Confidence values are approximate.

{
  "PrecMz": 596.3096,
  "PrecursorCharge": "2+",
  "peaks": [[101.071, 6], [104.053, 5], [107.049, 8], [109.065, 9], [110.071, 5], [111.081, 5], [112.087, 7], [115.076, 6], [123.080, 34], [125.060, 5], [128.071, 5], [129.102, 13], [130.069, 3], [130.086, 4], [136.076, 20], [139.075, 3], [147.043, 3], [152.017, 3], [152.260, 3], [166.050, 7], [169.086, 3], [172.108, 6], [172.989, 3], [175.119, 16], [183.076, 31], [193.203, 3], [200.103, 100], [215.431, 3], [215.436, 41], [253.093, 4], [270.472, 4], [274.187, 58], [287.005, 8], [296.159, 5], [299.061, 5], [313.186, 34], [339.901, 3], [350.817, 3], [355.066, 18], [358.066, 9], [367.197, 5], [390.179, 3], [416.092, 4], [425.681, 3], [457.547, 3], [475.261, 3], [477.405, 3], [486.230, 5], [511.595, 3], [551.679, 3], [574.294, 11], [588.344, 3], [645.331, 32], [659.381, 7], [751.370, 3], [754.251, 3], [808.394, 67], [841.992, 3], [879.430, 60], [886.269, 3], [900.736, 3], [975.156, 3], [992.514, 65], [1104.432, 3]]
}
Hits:
- AQLAYAANDVR: confident, 99%
PTMs: none | Molecular formula: C51H82N16O17 | Bonds covered: 7 of 10 | Protein: Ribonuclease D (rnd, Q55641) | Protein positions: 157-167 | Taxon: Synechocystis sp. | Observed mass: 1190.605 Da | Order taken from the database: A1-Q2, A7-D9
Ion assignments:
* 175.119 = y1
* 274.187 = y2
* 574.294 = y5
* 645.331 = y6
* 808.394 = y7
* 879.430 = y8
* 992.514 = y9
* 200.103 = b2
* 313.186 = b3
* 486.230 = y4-NH3
* 183.076 = b2-NH3
* 296.159 = b3-NH3
* 367.197 = b4-NH3
* 172.108 = a2
* 101.071 = imm Q
* 112.087 = imm R-NH3
* 136.076 = imm Y

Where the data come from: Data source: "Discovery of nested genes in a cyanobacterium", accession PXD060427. The analysed material came from Synechocystis sp. PCC 6803. Sample conditions: strain: PCC 6803 wild type; material: cells; genotype: wild type carrying rhamnose-inducible FLAG-tagged protein plasmid; medium: CD medium, high-density cultivation; time: 24 h after rhamnose induction; extract: anti-FLAG co-immunoprecipitation eluate. Digestion protease: trypsin. MS instrument: Q Exactive HF. Fragment m/z values are singly charged equivalents where a charge could be assigned, and as recorded otherwise.